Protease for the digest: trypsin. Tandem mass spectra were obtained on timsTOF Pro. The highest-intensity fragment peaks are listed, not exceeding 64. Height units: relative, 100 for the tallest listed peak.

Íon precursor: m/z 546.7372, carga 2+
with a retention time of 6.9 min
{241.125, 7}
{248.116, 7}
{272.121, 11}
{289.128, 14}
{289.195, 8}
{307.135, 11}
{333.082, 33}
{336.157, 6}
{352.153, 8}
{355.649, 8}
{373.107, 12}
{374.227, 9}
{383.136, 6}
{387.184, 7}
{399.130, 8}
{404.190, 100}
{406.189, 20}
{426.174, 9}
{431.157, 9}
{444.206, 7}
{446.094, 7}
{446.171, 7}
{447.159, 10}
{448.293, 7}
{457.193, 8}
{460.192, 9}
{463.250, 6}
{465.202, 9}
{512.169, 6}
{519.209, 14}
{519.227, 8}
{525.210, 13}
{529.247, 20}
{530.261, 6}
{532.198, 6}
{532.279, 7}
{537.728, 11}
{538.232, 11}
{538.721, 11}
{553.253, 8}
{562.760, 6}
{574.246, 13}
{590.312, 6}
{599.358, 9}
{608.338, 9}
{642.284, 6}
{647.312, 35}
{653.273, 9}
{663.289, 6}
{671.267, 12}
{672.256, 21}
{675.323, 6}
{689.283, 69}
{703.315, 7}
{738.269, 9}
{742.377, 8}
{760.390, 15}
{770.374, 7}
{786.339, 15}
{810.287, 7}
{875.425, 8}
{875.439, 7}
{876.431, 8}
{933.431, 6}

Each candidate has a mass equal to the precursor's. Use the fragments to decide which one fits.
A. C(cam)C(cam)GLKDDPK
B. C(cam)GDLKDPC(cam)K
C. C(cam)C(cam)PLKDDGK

B, which is C(cam)GDLKDPC(cam)K.

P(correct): 0.99
Assignments: y2 at 307.135, y3 at 404.190, y4 at 519.227, y5 at 647.312, y6 at 760.390, y7 at 875.425, b3 at 333.082, b4 at 446.171, b6 at 689.283, b7 at 786.339, y2-H2O at 289.128, y6-H2O at 742.377, b6-H2O at 671.267, b6-NH3 at 672.256, precursor-H2O²⁺ at 537.728, precursor-NH3²⁺ at 538.232, y7 iso1 at 876.431